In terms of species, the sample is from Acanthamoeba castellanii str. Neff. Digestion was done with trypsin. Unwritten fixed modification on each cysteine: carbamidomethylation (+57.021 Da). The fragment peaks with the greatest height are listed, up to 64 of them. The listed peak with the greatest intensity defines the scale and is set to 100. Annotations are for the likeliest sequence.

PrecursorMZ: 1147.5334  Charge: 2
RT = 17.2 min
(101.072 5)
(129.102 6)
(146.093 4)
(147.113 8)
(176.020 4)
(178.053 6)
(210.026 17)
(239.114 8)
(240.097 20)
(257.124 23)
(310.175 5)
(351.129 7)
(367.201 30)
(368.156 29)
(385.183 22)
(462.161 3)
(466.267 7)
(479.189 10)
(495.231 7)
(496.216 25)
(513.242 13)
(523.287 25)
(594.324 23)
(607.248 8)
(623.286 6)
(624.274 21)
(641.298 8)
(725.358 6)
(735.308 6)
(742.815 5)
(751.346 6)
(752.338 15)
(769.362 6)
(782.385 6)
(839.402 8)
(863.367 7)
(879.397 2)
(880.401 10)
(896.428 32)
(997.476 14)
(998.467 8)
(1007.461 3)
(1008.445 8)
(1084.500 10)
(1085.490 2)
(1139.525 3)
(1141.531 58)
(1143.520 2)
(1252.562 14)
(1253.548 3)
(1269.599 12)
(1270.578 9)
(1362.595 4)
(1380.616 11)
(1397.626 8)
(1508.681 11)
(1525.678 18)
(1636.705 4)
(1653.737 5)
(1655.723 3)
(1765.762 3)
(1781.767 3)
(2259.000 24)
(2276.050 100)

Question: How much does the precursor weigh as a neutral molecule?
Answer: M = (m/z − 1.00728) × 2 = 2293.052 Da.

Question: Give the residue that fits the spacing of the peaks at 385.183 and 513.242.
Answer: They sit 128.059 apart, and that matches glutamine (Q) (residue mass 128.059).

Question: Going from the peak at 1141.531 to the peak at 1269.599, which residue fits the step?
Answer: Between the peaks lies a gap of 128.068, matching glutamine (Q), for which the residue mass is 128.059.

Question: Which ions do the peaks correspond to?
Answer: y1 at 147.113; y2 at 310.175; y3 at 367.201; y6 at 594.324; y7 at 725.358; y8 at 782.385; y9 at 839.402; y10 at 896.428; y11 at 997.476; y12 at 1084.500; y13 at 1141.531; y14 at 1269.599; y15 at 1397.626; y16 at 1525.678; y17 at 1653.737; b2 at 257.124; b3 at 385.183; b4 at 513.242; b5 at 641.298; b6 at 769.362; y1-18 at 129.102; y14-17 at 1252.562; y16-17 at 1508.681; b2-18 at 239.114; b2-17 at 240.097; b3-17 at 368.156; b4-18 at 495.231; b4-17 at 496.216; b5-18 at 623.286; b5-17 at 624.274; b6-18 at 751.346; b6-17 at 752.338; b7-18 at 879.397; b7-17 at 880.401; b8-18 at 1007.461; b8-17 at 1008.445; b12-18 at 1380.616; b17-18 at 1781.767; a1 at 101.072

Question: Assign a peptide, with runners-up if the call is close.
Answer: QQQQQQQQQGSTGGGMVGAGYK (confident, 99%)

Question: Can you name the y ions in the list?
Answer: y1, y2, y3, y6, y7, y8, y9, y10, y11, y12, y13, y14, y15, y16 and y17.

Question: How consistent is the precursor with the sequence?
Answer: theoretical_mz=1147.5326; error=+0.7 ppm.

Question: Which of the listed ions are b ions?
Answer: b2, b3, b4, b5 and b6.

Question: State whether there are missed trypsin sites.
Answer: Count: 0.